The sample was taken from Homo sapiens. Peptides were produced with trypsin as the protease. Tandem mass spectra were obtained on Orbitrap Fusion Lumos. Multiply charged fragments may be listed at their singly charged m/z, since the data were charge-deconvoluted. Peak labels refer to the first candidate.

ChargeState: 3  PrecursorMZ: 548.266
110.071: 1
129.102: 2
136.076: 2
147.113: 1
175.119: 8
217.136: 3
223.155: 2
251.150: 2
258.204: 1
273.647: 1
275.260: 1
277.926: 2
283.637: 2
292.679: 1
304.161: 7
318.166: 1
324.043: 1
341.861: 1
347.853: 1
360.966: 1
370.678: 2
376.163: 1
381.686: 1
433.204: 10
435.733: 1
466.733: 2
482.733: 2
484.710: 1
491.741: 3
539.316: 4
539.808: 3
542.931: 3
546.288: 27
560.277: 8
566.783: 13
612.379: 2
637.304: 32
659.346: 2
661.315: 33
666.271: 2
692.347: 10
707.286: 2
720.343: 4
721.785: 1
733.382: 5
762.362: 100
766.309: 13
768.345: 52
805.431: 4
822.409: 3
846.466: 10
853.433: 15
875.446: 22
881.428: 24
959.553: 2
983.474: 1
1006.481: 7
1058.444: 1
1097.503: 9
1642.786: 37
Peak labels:
175.119  y_1
304.161  y_2
433.204  y_3
546.288  y_4
273.647  y_4 2+
661.315  y_5
762.362  y_6
381.686  y_6 2+
875.446  y_7
1006.481  y_8
283.637  b_4 2+
637.304  b_5
768.345  b_6
881.428  b_7
491.741  b_8 2+
1097.503  b_9
376.163  b_6-NH3 2+
482.733  b_8-H2O 2+
853.433  a_7
1642.786  prec
110.071  imm. H
Best hit: [Carbamidomethyl]-NKHEAMITDLEER (prob. 55%); NKH[Carbamidomethyl]EAMITDLEER (prob. 10%); another sequence or form (prob. 35%)
Observed mass: 1641.776 Da